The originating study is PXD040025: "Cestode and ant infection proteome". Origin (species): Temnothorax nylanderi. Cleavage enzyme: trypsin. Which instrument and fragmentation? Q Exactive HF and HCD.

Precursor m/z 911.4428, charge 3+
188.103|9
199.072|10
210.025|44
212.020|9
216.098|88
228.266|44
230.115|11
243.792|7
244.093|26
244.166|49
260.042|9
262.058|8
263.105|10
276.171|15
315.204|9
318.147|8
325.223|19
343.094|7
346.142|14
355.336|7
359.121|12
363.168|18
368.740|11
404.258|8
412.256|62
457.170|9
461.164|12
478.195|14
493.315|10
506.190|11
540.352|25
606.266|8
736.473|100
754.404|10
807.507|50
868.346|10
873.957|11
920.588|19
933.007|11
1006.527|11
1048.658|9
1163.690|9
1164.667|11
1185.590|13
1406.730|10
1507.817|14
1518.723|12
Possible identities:
  TNFDQDFTQQTDQDQLAPVKPAPK [0.99]
Modifications: none; Monoisotopic mass: 2731.3089 Da; Share of listed intensity explained: 77%; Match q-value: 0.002; Precursor neutral mass: 2731.307 Da; Residues the ladder does not order: T1-N2, Q5-D6, T8-Q10, T11-Q13, P18-V19, P23-K24
Fragment assignments: 188.10 [a2], 199.07 [b2-NH3], 216.10 [b2], 230.12 [internal TQ], 244.09 [internal DQ], 244.17 [y2], 263.11 [internal FD], 315.20 [y3], 325.22 [internal PVK], 346.14 [b3-NH3], 359.12 [internal DQD], 363.17 [b3], 368.74 [y7(2+)], 404.26 [y8(2+)], 412.26 [y4], 461.16 [b4-NH3], 478.20 [b4], 493.32 [internal PVKPA], 506.19 [internal FDQD], 540.35 [y5], 736.47 [y7], 754.40 [y14(2+)], 807.51 [y8], 868.35 [b7], 873.96 [y16-NH3(2+)], 920.59 [y9], 933.01 [y17(2+)], 1006.53 [y18(2+)], 1048.66 [y10], 1163.69 [y11], 1185.59 [y21(2+)], 1507.82 [y14]